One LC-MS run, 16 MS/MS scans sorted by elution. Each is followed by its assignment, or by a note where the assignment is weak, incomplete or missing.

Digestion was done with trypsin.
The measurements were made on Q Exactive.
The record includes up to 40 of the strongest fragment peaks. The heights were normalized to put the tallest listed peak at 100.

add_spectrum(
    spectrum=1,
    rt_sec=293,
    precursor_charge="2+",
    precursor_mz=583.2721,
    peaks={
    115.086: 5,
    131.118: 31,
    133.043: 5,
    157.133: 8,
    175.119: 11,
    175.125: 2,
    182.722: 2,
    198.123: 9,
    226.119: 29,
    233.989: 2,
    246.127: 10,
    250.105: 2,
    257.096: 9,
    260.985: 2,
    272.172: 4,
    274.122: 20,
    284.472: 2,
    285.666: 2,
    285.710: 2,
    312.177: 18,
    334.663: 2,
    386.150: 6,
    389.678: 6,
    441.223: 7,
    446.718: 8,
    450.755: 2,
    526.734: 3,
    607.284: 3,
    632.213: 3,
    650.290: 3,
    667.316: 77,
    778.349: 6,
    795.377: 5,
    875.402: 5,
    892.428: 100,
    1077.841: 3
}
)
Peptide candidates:
  IC[Carbamidomethyl]PQPEEHR [99%]
Elemental formula: C48H76N16O16S; Theoretical neutral mass: 1164.5346 Da; Matched intensity: 79%; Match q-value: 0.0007; Protein: Alpha-2-macroglobulin (A2M, Q7SIH1); Position in protein: 690-698; Observed mass: 1164.530 Da; Order not fixed by the main ion series: P5-E6
Assignments:
Imm-C(cam)	133.043
y1	175.119
int. PQ-CO	198.123
int. PQ	226.119
a2	246.127
b2	274.122
y2	312.177
int. C[Carbamidomethyl]PQ	386.150
y6-NH3(2+)	389.678
y3	441.223
y7(2+)	446.718
y8(2+)	526.734
y5-NH3	650.290
y5	667.316
y6-NH3	778.349
y6	795.377
y7-NH3	875.402
y7	892.428

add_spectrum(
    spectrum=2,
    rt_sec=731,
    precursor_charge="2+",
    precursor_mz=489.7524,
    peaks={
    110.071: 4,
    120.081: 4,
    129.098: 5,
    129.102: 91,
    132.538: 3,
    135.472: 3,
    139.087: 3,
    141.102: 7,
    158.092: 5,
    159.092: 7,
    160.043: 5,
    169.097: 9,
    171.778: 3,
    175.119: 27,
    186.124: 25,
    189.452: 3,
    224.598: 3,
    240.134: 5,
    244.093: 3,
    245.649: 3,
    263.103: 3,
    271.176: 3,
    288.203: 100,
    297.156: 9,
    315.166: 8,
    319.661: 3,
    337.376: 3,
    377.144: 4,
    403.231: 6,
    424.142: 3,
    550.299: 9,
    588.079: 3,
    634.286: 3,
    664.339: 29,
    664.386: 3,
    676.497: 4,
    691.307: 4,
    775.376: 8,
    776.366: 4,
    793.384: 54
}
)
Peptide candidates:
  GKENFDIR [99%]
Elemental formula: C42H67N13O14; Theoretical neutral mass: 977.4930 Da; Matched intensity: 65%; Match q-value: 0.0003; Observed mass: 977.490 Da; Order not fixed by the main ion series: G1-K2
Assignments:
Imm-F	120.081
y1-NH3	158.092
b2-NH3	169.097
y1	175.119
b2	186.124
int. EN	244.093
int. FD	263.103
y2-NH3	271.176
y2	288.203
b3-H2O	297.156
b3	315.166
int. NFD	377.144
y3	403.231
y4	550.299
y5	664.339
b6	691.307
y6-H2O	775.376
y6	793.384

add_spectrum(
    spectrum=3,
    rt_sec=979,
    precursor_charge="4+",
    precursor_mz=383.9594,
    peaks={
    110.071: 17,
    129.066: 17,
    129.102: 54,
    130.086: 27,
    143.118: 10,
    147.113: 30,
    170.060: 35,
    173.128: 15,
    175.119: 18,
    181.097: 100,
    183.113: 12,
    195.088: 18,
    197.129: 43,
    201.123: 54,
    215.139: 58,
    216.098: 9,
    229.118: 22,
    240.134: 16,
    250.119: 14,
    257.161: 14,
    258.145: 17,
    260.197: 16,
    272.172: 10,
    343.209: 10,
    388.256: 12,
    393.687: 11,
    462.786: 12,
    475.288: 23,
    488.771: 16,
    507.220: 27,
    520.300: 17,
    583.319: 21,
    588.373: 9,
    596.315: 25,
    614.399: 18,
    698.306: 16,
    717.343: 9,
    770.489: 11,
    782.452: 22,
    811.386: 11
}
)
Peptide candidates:
  VEISQGHGHISLQK [99%]
Elemental formula: C66H109N21O21; Theoretical neutral mass: 1531.8107 Da; Matched intensity: 38%; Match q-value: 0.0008; Observed mass: 1531.808 Da; Order not fixed by the main ion series: V1-E2, S4-Q5, G6-H7, G8-H9, L12-Q13
Assignments:
Imm-H	110.071
y1-H2O	129.102
y1-NH3	130.086
y1	147.113
a2	201.123
b2	229.118
y2-H2O	257.161
y2-NH3	258.145
y3	388.256
y4	475.288
y9(2+)	488.771
y5	588.373
y11(2+)	596.315
y7	782.452

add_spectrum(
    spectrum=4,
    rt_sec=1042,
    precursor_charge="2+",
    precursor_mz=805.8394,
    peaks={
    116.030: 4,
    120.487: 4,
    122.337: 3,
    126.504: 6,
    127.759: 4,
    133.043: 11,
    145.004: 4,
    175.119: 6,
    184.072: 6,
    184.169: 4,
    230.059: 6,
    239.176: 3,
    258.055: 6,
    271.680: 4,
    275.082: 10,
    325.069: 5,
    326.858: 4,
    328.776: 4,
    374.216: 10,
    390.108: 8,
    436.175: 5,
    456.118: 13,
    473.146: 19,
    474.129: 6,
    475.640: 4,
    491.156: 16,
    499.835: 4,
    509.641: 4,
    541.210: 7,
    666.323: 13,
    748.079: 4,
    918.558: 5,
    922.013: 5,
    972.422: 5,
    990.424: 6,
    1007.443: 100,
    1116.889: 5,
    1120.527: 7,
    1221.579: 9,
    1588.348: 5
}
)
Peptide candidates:
  C[Carbamidomethyl]NDTIPEDYEAQR [99%]
Elemental formula: C65H99N19O27S; Theoretical neutral mass: 1609.6679 Da; Matched intensity: 64%; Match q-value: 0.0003; Observed mass: 1609.664 Da; Order not fixed by the main ion series: C1-N2, P6-D8, Y9-E10, A11-Q12
Assignments:
a1	133.043
y1	175.119
b2-NH3	258.055
b2	275.082
y3	374.216
b3	390.108
b4-H2O	473.146
b4-NH3	474.129
b4	491.156
y5	666.323
y8-NH3	990.424
y8	1007.443
y9	1120.527
y10	1221.579

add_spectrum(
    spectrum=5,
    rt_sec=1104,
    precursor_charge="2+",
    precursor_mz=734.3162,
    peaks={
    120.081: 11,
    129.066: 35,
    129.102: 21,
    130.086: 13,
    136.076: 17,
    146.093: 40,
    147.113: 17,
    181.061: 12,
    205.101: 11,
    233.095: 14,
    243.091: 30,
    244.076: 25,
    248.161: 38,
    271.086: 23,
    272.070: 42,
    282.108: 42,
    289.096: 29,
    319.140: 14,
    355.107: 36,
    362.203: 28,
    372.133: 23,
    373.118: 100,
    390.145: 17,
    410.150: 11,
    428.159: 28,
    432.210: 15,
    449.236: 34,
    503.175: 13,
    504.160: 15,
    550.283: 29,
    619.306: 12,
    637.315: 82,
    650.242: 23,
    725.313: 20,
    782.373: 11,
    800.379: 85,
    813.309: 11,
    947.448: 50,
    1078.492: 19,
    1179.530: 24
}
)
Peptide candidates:
  QC[Carbamidomethyl]TMFYSTSNTK [99%]
Elemental formula: C61H94N16O22S2; Theoretical neutral mass: 1466.6170 Da; Matched intensity: 76%; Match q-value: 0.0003; Observed mass: 1466.618 Da; Order not fixed by the main ion series: Q1-C2
Assignments:
Imm-F	120.081
y1-H2O	129.102
y1-NH3	130.086
Imm-Y	136.076
y1	147.113
int. TM-CO	205.101
int. TM	233.095
y2	248.161
b2-H2O	271.086
b2-NH3	272.070
b2	289.096
y3	362.203
b3-H2O	372.133
b3-NH3	373.118
b3	390.145
y4-NH3	432.210
y4	449.236
b4-H2O	503.175
b4-NH3	504.160
y5	550.283
y6-H2O	619.306
y6	637.315
b5-H2O	650.242
parent-H2O(2+)	725.313
y7-H2O	782.373
y7	800.379
b6-H2O	813.309
y8	947.448
y9	1078.492
y10	1179.530

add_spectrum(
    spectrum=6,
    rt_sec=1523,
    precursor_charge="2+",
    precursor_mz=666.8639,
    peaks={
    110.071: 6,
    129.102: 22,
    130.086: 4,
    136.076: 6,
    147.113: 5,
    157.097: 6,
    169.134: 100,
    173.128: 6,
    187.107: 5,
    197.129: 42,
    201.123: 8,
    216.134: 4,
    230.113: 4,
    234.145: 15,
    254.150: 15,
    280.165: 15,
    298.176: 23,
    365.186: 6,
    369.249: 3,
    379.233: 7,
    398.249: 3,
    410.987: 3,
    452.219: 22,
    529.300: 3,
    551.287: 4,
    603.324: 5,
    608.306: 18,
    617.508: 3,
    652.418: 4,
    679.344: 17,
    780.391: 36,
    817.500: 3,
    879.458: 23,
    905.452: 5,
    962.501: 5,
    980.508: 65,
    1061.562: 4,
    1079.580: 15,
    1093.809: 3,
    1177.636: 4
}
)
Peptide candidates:
  GVPVTVTAGVSMSK [99%]
Elemental formula: C57H101N15O19S; Theoretical neutral mass: 1331.7119 Da; Matched intensity: 89%; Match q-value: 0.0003; Observed mass: 1331.713 Da; Order not fixed by the main ion series: G1-V2
Assignments:
a2	129.102
y1-NH3	130.086
y1	147.113
b2	157.097
int. VP-CO	169.134
int. VT-CO	173.128
int. VS	187.107
int. VP	197.129
int. VT	201.123
y2-H2O	216.134
int. TAG	230.113
y2	234.145
b3	254.150
int. PVT-H2O	280.165
int. PVT	298.176
y3	365.186
y4	452.219
y5	551.287
y6	608.306
y7	679.344
y8	780.391
y9	879.458
y10-H2O	962.501
y10	980.508
y11-H2O	1061.562
y11	1079.580

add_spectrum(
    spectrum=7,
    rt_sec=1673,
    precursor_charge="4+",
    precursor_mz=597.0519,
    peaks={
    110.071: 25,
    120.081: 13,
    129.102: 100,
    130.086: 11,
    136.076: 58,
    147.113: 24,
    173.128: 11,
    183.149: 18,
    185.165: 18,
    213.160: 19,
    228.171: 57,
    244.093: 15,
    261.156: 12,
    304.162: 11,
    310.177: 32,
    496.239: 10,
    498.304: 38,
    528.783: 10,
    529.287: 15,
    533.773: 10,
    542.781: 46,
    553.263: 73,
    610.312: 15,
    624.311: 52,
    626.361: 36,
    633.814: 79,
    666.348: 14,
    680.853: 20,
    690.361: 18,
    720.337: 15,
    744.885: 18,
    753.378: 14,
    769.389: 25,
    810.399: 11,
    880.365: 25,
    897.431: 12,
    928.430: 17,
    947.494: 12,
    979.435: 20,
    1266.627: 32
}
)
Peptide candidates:
  RLIDQYGTHYLQSGSLGGEYK [99%]
Elemental formula: C106H161N29O34; Theoretical neutral mass: 2384.1761 Da; Matched intensity: 59%; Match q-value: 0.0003; Observed mass: 2384.178 Da; Order not fixed by the main ion series: R1-D4, Y6-T8, G18-E19
Assignments:
Imm-H	110.071
y1-H2O	129.102
y1-NH3	130.086
Imm-Y	136.076
y1	147.113
int. DQ	244.093
y2	310.177
y4	496.239
b4	498.304
b9-H2O(2+)	533.773
b9(2+)	542.781
y5	553.263
b10(2+)	624.311
b5	626.361
y6	666.348
b11(2+)	680.853
b12(2+)	744.885
y7	753.378
y8	810.399
y9	897.431
b8	947.494

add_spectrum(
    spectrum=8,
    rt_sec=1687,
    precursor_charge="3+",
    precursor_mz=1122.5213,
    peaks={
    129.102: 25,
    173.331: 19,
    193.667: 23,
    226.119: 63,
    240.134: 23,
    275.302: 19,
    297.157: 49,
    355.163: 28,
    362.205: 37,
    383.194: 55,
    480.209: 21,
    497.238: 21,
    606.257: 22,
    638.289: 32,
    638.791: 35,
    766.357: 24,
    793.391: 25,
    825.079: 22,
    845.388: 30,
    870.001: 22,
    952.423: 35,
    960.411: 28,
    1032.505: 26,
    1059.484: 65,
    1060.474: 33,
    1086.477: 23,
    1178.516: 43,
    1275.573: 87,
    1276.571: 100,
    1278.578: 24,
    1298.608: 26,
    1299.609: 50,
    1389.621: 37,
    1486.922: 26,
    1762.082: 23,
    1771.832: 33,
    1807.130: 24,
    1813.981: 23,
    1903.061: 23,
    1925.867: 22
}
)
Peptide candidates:
  KC[Carbamidomethyl]SETPEQVPAAPQAPGVENPPEADC[Carbamidomethyl]MIGTGK [90%]
Elemental formula: C140H225N39O51S3; Theoretical neutral mass: 3364.5374 Da; Matched intensity: 62%; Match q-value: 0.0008; Observed mass: 3364.542 Da; Order not fixed by the main ion series: K1-T5, P6-Q8, P10-A12, P13-E19, P22-E23, A24-D25, C26-I28, G29-K32
Assignments:
y1-H2O	129.102
int. APG	226.119
int. PAA	240.134
int. APQ	297.157
int. PEQ	355.163
y4	362.205
int. PGVE	383.194
int. PGVEN	497.238
b5	606.257
y12(2+)	638.289
y12(2+) M+1	638.791
y7	766.357
y9	952.423
b8	960.411
b9	1059.484
y11	1178.516
y12	1275.573
y12 M+1	1276.571
b12	1298.608
y13	1389.621

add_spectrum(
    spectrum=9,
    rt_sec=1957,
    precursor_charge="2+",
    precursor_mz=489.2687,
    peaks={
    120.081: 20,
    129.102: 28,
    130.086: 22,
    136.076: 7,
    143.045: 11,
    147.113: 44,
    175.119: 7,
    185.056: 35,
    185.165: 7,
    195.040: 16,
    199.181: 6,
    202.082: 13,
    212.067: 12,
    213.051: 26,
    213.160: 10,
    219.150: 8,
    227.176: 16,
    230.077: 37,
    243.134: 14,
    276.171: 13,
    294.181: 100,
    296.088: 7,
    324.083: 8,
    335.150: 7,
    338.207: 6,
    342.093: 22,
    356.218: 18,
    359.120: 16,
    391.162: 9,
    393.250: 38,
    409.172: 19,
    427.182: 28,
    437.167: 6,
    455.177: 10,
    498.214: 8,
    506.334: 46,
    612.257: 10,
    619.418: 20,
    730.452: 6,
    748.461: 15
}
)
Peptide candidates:
  DNELLVFK [99%]
Elemental formula: C45H72N10O14; Theoretical neutral mass: 976.5229 Da; Matched intensity: 75%; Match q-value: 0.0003; Observed mass: 976.523 Da; Order not fixed by the main ion series: D1-N2
Assignments:
Imm-F	120.081
y1-H2O	129.102
y1-NH3	130.086
y1	147.113
int. LV-CO	185.165
int. LL-CO	199.181
a2	202.082
b2-H2O	212.067
b2-NH3	213.051
int. LV	213.160
int. LL	227.176
b2	230.077
int. EL	243.134
y2-H2O	276.171
y2	294.181
int. ELL-H2O	338.207
b3-NH3	342.093
int. ELL	356.218
b3	359.120
y3	393.250
b4-NH3	455.177
y4	506.334
y5	619.418
y6-H2O	730.452
y6	748.461

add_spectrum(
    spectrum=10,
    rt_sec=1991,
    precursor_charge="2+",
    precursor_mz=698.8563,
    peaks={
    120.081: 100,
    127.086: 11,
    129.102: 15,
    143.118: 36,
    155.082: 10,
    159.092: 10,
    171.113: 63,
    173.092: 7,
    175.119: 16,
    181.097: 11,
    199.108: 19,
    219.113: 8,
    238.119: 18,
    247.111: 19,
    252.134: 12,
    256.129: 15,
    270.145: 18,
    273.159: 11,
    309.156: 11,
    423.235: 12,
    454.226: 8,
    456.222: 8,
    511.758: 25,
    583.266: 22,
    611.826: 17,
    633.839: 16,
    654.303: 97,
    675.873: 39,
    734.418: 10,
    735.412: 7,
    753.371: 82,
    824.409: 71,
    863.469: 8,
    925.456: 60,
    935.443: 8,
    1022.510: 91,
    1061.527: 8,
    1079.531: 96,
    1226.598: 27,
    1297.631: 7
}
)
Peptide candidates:
  VAFGPTAVAC[Carbamidomethyl]TFR [99%]
Elemental formula: C63H97N17O17S; Theoretical neutral mass: 1395.6969 Da; Matched intensity: 84%; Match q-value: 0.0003; Observed mass: 1395.698 Da; Order not fixed by the main ion series: T11-F12
Assignments:
Imm-F	120.081
int. GP-CO	127.086
a2	143.118
int. GP	155.082
b2	171.113
int. TA	173.092
y1	175.119
int. PT-H2O	181.097
int. PT	199.108
int. AF	219.113
int. GPT-H2O	238.119
int. PTA-H2O	252.134
int. GPT	256.129
int. PTA	270.145
y3	423.235
y8-H2O(2+)	454.226
y9(2+)	511.758
y4	583.266
y5	654.303
y6	753.371
y7	824.409
y8	925.456
y9	1022.510
y10-H2O	1061.527
y10	1079.531
y11	1226.598
y12	1297.631

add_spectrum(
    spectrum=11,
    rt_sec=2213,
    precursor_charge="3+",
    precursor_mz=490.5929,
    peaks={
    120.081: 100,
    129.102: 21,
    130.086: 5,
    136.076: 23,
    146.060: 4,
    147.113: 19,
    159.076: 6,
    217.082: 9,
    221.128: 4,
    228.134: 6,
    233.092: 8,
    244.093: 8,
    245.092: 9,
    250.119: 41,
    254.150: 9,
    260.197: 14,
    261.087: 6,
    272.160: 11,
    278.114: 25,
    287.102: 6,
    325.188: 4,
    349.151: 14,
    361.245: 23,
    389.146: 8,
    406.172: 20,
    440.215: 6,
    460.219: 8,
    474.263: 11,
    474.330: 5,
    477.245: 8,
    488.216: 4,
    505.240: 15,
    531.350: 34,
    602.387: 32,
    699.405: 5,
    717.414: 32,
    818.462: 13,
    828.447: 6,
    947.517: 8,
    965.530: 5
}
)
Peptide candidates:
  NYAGVFTDAGLTLK [99%]
Elemental formula: C67H104N16O21; Theoretical neutral mass: 1468.7562 Da; Matched intensity: 90%; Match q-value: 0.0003; Protein: Complement C3 (C3, Q2UVX4); Position in protein: 632-645; Observed mass: 1468.757 Da; Order not fixed by the main ion series: N1-Y2
Assignments:
Imm-F	120.081
y1-H2O	129.102
y1-NH3	130.086
Imm-Y	136.076
y1	147.113
int. TD	217.082
int. AGV	228.134
int. DAG	244.093
a2	250.119
int. GLT-H2O	254.150
y2	260.197
b2-NH3	261.087
int. GLT	272.160
b2	278.114
b3	349.151
y3	361.245
b4-NH3	389.146
b4	406.172
y9-H2O(2+)	474.263
y4	474.330
a5	477.245
b5-NH3	488.216
b5	505.240
y5	531.350
y6	602.387
y7-H2O	699.405
y7	717.414
y8	818.462
y9-H2O	947.517
y9	965.530

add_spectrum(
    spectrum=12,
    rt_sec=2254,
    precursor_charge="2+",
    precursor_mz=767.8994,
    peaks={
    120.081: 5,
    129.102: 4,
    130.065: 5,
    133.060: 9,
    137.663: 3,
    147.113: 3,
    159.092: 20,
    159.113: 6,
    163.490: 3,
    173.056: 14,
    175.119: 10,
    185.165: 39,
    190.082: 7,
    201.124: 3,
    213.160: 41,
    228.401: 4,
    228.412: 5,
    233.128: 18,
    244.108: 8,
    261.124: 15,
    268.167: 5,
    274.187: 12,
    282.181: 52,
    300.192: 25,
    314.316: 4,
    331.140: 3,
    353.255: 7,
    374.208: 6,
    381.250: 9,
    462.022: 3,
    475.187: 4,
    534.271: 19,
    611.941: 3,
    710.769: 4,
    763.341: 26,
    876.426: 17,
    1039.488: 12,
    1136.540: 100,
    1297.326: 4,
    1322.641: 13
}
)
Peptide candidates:
  LVSVPYLGGDMEVR [99%]
Elemental formula: C68H111N17O21S; Theoretical neutral mass: 1533.7861 Da; Matched intensity: 78%; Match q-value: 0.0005; Observed mass: 1533.784 Da; Order not fixed by the main ion series: L1-V2, G8-D10, M11-E12
Assignments:
int. GD	173.056
y1	175.119
a2	185.165
b2	213.160
int. PY-CO	233.128
int. PY	261.124
y2	274.187
b3-H2O	282.181
b3	300.192
int. PYL	374.208
b4-H2O	381.250
int. DMEV	475.187
y4	534.271
y7	763.341
y8	876.426
y9	1039.488
y10	1136.540
y12	1322.641

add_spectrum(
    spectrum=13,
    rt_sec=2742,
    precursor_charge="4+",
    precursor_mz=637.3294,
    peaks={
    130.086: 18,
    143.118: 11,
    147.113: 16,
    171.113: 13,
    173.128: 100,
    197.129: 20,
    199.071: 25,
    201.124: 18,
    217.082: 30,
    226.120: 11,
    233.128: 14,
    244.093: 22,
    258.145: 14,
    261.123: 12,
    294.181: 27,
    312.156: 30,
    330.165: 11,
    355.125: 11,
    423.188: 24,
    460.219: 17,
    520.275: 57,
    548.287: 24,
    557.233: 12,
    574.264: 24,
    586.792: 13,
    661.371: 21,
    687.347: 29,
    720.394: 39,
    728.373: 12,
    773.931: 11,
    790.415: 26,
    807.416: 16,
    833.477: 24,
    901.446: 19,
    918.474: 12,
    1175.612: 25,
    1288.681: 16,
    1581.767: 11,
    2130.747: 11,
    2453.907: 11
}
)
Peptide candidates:
  SLPYAQNIQDQLSGLQELC[Carbamidomethyl]LQK [90%]
Elemental formula: C110H180N30O37S; Theoretical neutral mass: 2545.2846 Da; Matched intensity: 42%; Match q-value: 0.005; Observed mass: 2545.288 Da; Order not fixed by the main ion series: S1-L2, P3-L12, S13-L15, C19-Q21
Assignments:
y1-NH3	130.086
y1	147.113
a2	173.128
b2	201.124
y2-NH3	258.145
int. PYAQ	460.219
y4	548.287
int. PYAQN	574.264
y5	661.371
int. PYAQNI	687.347
y6	790.415
y7-NH3	901.446
y7	918.474
y10	1175.612

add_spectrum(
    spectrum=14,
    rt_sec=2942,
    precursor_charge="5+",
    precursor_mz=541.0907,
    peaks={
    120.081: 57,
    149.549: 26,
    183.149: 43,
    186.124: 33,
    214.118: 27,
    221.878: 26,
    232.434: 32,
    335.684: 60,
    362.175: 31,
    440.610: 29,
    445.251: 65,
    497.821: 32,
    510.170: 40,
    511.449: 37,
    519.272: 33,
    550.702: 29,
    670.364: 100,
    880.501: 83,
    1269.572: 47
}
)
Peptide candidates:
  VDFSLSSDRDFILLNVPIPQAQAR [60%]
Observed mass: 2700.417 Da
Assignments:
Imm-F	120.081
int. NV-CO	186.124
int. NV	214.118
y6(2+)	335.684
b3	362.175
y4	445.251
y6	670.364
y8	880.501
b11	1269.572

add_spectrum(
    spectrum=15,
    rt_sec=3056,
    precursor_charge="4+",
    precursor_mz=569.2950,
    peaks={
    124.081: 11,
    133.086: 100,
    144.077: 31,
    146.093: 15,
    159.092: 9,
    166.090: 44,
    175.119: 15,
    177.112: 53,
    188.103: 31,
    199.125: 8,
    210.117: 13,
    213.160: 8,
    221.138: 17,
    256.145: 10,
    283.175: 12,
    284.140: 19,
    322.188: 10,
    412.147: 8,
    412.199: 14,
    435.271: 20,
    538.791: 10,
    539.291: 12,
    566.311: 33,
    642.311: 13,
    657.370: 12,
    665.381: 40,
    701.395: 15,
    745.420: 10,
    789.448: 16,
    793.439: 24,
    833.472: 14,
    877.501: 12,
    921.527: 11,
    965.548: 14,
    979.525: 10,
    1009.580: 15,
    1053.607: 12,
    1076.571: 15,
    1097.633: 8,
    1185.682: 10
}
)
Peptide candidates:
  IVEGQDAEVGLSPWQVMLFR [99%]
Elemental formula: C103H160N26O30S; Theoretical neutral mass: 2273.1514 Da; Matched intensity: 31%; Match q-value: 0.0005; Protein: Prothrombin (F2, P00735); Position in protein: 367-386; Observed mass: 2273.151 Da; Order not fixed by the main ion series: I1-V2, E3-D6, A7-S12
Assignments:
Imm-W	159.092
y1	175.119
b2	213.160
y2	322.188
int. PWQ	412.199
y3	435.271
y8(2+)	538.791
y8(2+) M+1	539.291
y4	566.311
b6	642.311
y5	665.381
y6	793.439
y7	979.525
y8	1076.571

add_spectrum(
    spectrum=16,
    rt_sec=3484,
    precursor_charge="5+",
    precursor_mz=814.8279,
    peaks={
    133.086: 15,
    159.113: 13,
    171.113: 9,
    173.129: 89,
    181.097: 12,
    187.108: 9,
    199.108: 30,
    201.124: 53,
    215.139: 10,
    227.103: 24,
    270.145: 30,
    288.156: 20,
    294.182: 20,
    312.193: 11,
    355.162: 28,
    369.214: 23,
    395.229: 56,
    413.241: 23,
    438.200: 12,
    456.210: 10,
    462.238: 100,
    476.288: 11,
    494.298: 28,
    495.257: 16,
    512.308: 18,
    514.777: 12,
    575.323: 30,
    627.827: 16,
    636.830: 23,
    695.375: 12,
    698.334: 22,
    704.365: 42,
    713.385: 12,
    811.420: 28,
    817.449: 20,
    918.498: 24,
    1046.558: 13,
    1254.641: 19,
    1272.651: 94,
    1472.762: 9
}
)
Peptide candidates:
  SISVGSTVLDLNTVASNIADSELPTITVPEQTLEIPSMK [90%]
Elemental formula: C176H297N43O64S; Theoretical neutral mass: 4069.1028 Da; Matched intensity: 86%; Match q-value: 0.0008; Observed mass: 4069.103 Da; Order not fixed by the main ion series: S1-I2, V4-I26, T27-V28, P29-E30, P36-K39
Assignments:
int. SV-CO	159.113
int. VA	171.113
a2	173.129
int. PT-H2O	181.097
int. SV	187.108
int. PT	199.108
b2	201.124
int. TI	215.139
int. PE	227.103
b3-H2O	270.145
b3	288.156
int. LPT-H2O	294.182
int. LPT	312.193
int. PEQ	355.162
b4-H2O	369.214
int. PTIT	413.241
int. PEQT	456.210
y4	462.238
int. PTITV	512.308
y9-H2O(2+)	514.777
y5	575.323
y11-H2O(2+)	627.827
y11(2+)	636.830
int. PEQTLE	698.334
y6	704.365
b8-H2O	713.385
parent-NH3(5+)	811.420
y7	817.449
y8	918.498
y9	1046.558
y11-H2O	1254.641
y11	1272.651
y13	1472.762